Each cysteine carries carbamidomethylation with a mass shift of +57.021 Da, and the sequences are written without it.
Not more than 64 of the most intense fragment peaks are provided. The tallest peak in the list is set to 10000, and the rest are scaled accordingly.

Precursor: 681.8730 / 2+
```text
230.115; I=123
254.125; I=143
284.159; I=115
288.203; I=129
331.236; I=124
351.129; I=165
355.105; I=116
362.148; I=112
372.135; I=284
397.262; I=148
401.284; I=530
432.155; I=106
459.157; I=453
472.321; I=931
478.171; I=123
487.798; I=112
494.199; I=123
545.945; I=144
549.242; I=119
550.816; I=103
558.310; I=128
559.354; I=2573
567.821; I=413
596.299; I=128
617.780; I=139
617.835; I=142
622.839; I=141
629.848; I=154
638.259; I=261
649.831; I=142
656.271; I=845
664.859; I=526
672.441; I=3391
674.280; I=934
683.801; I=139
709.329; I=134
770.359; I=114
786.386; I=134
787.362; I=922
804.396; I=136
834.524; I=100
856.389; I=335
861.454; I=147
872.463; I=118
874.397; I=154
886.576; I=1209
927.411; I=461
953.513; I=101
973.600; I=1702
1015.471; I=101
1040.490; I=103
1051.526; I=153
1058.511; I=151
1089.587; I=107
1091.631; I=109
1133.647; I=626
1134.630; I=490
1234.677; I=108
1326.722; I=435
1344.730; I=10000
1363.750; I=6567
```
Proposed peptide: QTCSK(hib)LSALLR (prob. 90%)
Elemental formula: C57H103N17O19S
Calculated monoisotopic mass: 1361.7337 Da
Precursor error: -1.6 ppm
Matched intensity: 38%
Bond coverage: 9 of 10
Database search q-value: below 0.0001
Source protein: Argininosuccinate lyase (Asl, Q91YI0)
Protein positions: 127-137
Neutral mass: 1361.731 Da
Peaks accounted for:
* 288.203 = y2
* 401.284 = y3
* 472.321 = y4
* 559.354 = y5
* 672.441 = y6
* 886.576 = y7
* 973.600 = y8
* 1133.647 = y9
* 1234.677 = y10
* 617.835 = y10^2
* 230.115 = b2
* 804.396 = b6
* 558.310 = y9-H2O^2
* 372.135 = b3-H2O
* 459.157 = b4-H2O
* 674.280 = b5-NH3
* 786.386 = b6-H2O
* 787.362 = b6-NH3
* 874.397 = b7-NH3
* 1058.511 = b9-NH3
* 362.148 = a3

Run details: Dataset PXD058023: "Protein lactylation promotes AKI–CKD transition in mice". Taxonomy: Mus musculus. Experimental condition: material: kidney. The proteins were cleaved with trypsin. The spectra were recorded on timsTOF Pro. Fragment peaks have been charge-reduced to 1+ wherever their charge could be determined.